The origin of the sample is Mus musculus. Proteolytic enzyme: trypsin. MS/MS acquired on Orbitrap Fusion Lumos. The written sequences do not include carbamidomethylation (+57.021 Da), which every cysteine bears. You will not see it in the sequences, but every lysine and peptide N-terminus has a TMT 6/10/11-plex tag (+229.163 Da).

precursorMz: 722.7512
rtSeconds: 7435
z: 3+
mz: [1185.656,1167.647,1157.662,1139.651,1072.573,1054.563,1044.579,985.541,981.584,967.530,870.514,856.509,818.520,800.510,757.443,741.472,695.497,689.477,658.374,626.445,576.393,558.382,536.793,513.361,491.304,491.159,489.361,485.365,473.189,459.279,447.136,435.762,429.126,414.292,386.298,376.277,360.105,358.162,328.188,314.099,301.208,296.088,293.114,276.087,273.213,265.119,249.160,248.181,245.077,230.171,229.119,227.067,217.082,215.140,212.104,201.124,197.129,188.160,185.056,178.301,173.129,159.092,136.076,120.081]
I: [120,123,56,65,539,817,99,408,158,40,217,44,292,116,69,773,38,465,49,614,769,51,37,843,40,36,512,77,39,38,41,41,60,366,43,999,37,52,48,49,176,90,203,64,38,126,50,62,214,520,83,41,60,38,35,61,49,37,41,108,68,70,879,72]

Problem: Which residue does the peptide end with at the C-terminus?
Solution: It is lysine (K).

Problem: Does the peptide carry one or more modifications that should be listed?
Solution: None.

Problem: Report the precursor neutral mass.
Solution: Multiplying (m/z − 1.00728) by 3 gives a neutral mass of 2165.232 Da.

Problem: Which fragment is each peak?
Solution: 136.08: Imm-Y, 173.13: internal SL-CO, 201.12: internal SL, 217.08: internal DE-CO, 227.07: internal DE-H2O, 229.12: internal ID, 230.17: cleaved tag, 245.08: internal DE, 265.12: internal YE-CO, 273.21: a1, 293.11: internal YE, 301.21: b1, 328.19: internal VID, 358.16: internal IDE, 360.11: internal DED, 376.28: y1, 386.30: a2, 414.29: b2, 447.14: internal DEDS, 473.19: internal IDED, 485.37: a3, 489.36: y2, 513.36: b3, 558.38: y3-H2O, 576.39: y3, 626.45: b4, 689.48: y4, 741.47: b5, 800.51: y5-H2O, 818.52: y5, 870.51: b6, 967.53: b7-H2O, 981.58: y6, 985.54: b7, 1044.58: a8, 1054.56: b8-H2O, 1072.57: b8, 1157.66: a9, 1167.65: b9-H2O, 1185.66: b9

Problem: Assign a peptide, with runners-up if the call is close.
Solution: ALVIDEDSLYELSLK, 99%

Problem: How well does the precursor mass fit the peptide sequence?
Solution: m/z calculated: 722.7485. Resulting error: +3.7 ppm.

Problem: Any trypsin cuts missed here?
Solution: None present.

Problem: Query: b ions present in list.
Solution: b1, b2, b3, b4, b5, b6, b7, b8 and b9.